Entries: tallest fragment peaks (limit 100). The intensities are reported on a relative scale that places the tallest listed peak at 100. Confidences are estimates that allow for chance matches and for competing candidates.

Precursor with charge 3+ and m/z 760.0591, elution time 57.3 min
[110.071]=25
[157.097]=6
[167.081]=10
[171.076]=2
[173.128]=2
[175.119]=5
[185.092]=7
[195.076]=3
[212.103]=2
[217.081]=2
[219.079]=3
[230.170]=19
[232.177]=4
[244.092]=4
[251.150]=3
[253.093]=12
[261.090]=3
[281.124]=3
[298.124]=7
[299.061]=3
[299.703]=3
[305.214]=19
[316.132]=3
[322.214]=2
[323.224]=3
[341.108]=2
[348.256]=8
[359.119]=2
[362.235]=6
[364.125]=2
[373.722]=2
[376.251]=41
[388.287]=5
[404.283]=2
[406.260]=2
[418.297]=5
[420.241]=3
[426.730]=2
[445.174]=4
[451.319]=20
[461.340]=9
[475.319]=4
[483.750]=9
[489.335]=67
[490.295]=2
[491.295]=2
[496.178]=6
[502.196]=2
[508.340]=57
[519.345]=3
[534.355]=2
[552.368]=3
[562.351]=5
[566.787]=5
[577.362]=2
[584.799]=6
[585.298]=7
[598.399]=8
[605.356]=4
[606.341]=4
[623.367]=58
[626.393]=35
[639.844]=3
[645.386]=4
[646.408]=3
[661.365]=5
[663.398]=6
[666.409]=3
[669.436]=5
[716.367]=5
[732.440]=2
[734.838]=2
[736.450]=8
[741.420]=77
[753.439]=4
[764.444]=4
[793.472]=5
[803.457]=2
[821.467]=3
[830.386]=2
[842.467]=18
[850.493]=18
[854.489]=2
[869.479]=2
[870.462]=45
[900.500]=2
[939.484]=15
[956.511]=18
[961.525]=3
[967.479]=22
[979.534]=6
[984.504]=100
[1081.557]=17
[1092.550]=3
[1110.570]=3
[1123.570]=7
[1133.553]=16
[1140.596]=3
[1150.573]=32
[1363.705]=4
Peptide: (tmtpro)-AIHDENPSMEGGIN(deam)GK(tmtpro) [99%]
PTMs: a TMTpro tag on the N-terminus, deamidation on N14 and a TMTpro tag on K16
Precursor mass error: -0.1 ppm
Intensity explained: 80%
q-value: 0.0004
Protein: DNA (cytosine-5)-methyltransferase 1 (Dnmt1, P13864)
Protein positions: 447-462
Observed mass: 2277.155 Da
Stretches of unproven order: none
Fragment annotation:
- 110.071: imm(H)
- 157.097: int PS-CO
- 167.081: int PS-H2O
- 185.092: int PS
- 212.103: int NP
- 219.079: int SM
- 244.092: int EN
- 251.150: int IH
- 253.093: int HD
- 261.090: int ME
- 298.124: int PSM-H2O
- 305.214: whole tag
- 316.132: int PSM
- 341.108: int DEN-H2O
- 348.256: a1
- 359.119: int DEN
- 376.251: b1
- 426.730: b5-H2O(2+)
- 445.174: int PSME
- 451.319: y1
- 461.340: a2
- 483.750: b6-H2O(2+)
- 489.335: b2
- 496.178: int HDEN
- 502.196: int PSMEG
- 508.340: y2
- 584.799: b8(2+)
- 585.298: b8(2+) isotope
- 598.399: a3
- 605.356: y3-H2O
- 606.341: y3-NH3
- 623.367: y3
- 626.393: b3
- 734.838: b11-NH3(2+)
- 736.450: y4
- 741.420: b4
- 793.472: y5
- 842.467: a5
- 850.493: y6
- 870.462: b5
- 956.511: a6
- 961.525: y7-H2O
- 967.479: b6-NH3
- 979.534: y7
- 984.504: b6
- 1081.557: b7
- 1110.570: y8
- 1150.573: b8-H2O

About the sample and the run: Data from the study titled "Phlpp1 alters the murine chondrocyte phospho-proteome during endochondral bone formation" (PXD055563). This one is from Mus musculus. Experimental condition: material: chondrocytes; extract: total protein (unenriched); fraction: 04. The peptides result from digestion with trypsin. Acquisition instrument: Orbitrap Fusion Lumos.